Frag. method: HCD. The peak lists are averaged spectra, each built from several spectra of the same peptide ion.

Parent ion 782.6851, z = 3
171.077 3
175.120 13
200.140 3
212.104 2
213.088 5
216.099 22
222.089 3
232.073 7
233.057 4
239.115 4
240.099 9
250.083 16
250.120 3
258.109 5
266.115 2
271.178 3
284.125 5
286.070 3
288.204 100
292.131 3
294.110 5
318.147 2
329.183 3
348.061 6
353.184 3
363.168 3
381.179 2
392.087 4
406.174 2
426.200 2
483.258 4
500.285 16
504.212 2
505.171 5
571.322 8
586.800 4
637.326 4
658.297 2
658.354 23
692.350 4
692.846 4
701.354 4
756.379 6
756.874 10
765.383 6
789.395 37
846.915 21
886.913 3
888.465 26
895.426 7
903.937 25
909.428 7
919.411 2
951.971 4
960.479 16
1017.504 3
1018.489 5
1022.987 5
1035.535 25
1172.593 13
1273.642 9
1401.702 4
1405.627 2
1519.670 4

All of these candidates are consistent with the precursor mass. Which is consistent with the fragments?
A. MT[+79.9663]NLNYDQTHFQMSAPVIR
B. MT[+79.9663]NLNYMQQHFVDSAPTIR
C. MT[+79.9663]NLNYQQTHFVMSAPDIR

C, namely MT[+79.9663]NLNYQQTHFVMSAPDIR.

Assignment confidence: 99%
Assignments: 175.120: y1; 213.088: PD internal; 239.115: TH internal; 271.178: y2-17; 284.125: APD internal; 288.204: y2; 292.131: YQ internal; 318.147: VMS internal; 406.174: NYQ internal; 483.258: y4-17; 500.285: y4; 571.322: y5; 586.800: y10^2; 637.326: y11^2; 658.354: y6; 692.350: y12-18^2; 692.846: y12-17^2; 701.354: y12^2; 756.379: y13-18^2; 756.874: y13-17^2; 765.383: y13^2; 789.395: y7; 846.915: y14^2; 888.465: y8; 895.426: y15-17^2; 903.937: y15^2; 951.971: y16-17^2; 960.479: y16^2; 1017.504: y17^2; 1035.535: y9; 1172.593: y10; 1273.642: y11; 1401.702: y12